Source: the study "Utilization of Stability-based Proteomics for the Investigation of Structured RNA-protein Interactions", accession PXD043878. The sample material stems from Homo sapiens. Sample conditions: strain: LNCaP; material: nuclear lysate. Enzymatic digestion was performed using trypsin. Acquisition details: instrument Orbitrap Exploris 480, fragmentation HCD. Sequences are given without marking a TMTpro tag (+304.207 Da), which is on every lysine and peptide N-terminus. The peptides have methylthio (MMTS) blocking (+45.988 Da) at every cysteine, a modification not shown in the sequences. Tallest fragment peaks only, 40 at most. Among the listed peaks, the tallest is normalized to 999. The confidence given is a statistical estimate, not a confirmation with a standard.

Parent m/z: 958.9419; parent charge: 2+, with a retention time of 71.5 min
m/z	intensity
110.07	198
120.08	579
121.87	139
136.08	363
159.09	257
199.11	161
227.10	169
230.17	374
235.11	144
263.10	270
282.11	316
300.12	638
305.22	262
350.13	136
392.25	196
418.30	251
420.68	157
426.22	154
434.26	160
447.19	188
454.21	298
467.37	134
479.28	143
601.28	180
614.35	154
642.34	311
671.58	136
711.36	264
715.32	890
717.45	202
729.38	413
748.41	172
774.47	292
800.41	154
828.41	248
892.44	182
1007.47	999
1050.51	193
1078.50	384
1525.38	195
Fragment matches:
m/z 1007.47: b(6)
m/z 300.12: PSD internal
m/z 120.08: imm. F
m/z 729.38: b(4)
m/z 1078.50: b(7)
m/z 136.08: imm. Y
m/z 282.11: PSD-H2O internal
m/z 642.34: b(3)
m/z 263.10: y(2)-NH3
m/z 711.36: b(4)-H2O
m/z 305.22: whole tag
m/z 392.25: b(1)
m/z 1050.51: a(7)
m/z 447.19: YDAP internal
m/z 892.44: b(5)
m/z 614.35: a(3)
m/z 479.28: b(2)
m/z 350.13: YDA internal
Possible identities:
1. SSYSYDAPSDFINF	0.99
Mods: only the fixed ones
Calculated mass: 1915.8801 Da
Mass error: -5.6 ppm
Explained intensity: 54%
Bond coverage: 7 of 13
Protein match: Targeting protein for Xklp2 (TPX2, Q9ULW0)
Residues: 6-19
Protein's organism: Homo sapiens
Observed mass: 1915.869 Da
Peptide ends: one end was not made by the enzyme
Order not fixed by the main ion series: P8-F14